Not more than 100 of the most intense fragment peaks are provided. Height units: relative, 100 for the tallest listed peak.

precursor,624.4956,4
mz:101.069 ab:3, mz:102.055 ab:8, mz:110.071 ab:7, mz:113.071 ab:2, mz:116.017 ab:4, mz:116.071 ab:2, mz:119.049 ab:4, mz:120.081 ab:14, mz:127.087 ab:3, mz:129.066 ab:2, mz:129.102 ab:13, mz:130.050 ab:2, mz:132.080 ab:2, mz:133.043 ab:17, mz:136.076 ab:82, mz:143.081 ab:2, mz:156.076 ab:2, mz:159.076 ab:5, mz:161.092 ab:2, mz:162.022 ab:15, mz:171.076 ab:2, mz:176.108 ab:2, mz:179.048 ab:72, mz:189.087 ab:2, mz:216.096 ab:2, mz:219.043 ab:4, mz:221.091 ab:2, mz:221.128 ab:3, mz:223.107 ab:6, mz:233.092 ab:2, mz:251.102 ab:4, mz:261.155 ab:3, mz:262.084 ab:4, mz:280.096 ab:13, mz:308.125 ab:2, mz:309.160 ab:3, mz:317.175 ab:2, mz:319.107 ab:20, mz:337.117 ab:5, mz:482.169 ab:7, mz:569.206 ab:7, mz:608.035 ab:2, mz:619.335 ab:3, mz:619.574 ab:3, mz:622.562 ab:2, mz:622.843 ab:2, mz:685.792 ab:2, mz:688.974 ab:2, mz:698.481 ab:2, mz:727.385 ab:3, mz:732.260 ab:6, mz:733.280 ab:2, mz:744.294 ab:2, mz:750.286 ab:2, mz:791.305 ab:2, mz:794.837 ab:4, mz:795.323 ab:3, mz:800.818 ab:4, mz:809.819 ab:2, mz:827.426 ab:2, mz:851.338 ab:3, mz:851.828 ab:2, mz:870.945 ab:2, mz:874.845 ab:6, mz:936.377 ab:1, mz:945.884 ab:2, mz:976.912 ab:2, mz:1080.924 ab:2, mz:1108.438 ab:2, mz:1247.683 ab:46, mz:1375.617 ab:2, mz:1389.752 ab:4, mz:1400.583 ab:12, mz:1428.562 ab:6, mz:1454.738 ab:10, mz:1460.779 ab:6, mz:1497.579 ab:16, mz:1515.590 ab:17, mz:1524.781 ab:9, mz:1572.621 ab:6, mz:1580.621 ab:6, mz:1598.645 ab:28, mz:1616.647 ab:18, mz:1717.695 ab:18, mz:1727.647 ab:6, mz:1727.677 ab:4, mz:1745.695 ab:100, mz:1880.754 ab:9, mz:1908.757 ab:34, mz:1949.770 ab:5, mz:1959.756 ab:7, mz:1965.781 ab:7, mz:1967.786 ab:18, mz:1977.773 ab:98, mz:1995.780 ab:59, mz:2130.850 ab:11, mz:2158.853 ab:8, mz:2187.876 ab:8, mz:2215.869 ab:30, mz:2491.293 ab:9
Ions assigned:
- y1, 179.048
- y2, 280.096
- y3, 337.117
- y15, 1949.770
- b10, 1428.562
- b11, 1515.590
- b12, 1616.647
- b13, 1745.695
- b14, 1908.757
- b15, 1995.780
- b16, 2158.853
- b17, 2215.869
- b17++, 1108.438
- y2-H2O, 262.084
- y3-H2O, 319.107
- y4-H2O, 482.169
- y5-H2O, 569.206
- y6-H2O, 732.260
- b11-H2O, 1497.579
- b12-H2O, 1598.645
- b13-H2O, 1727.677
- b14-H2O++, 945.884
- b15-H2O, 1977.773
- a2, 221.128
- a10, 1400.583
- a13, 1717.695
- a14, 1880.754
- a15, 1967.786
- a16, 2130.850
- a17, 2187.876
- internal-GT, 159.076
- internal-ST-CO, 161.092
- internal-ST-H2O, 171.076
- internal-ST, 189.087
- internal-YG, 221.091
- internal-YS-CO, 223.107
- internal-YS-H2O, 233.092
- internal-YS, 251.102
- internal-SYG, 308.125
- immonium E, 102.055
- immonium H, 110.071
- immonium F, 120.081
- immonium C(cam), 133.043
- immonium Y, 136.076
Possible peptides:
1. FTC[Carbamidomethyl]HC[Carbamidomethyl]RRSC[Carbamidomethyl]YSTEYSYGTC[Carbamidomethyl] (very high)
Modified residues: carbamidomethylation on C3, carbamidomethylation on C5, carbamidomethylation on C9 and carbamidomethylation on C19
Calculated monoisotopic mass: 2493.9559 Da
Intensity explained: 76%
Backbone bonds with an ion: 10 of 18
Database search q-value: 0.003
Organism: Homo sapiens
Order taken from the database: F1-H4, C5-Y10

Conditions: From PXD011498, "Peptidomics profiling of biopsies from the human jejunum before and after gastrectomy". The origin of the sample is Homo sapiens. Recorded for this sample: material: jejunum biopsy tissue; extract: peptides, guanidine HCl homogenate, acetonitrile precipitation, HLB solid phase extraction, reduced and alkylated. These are peptides measured without any protease digest. Acquired on Q Exactive.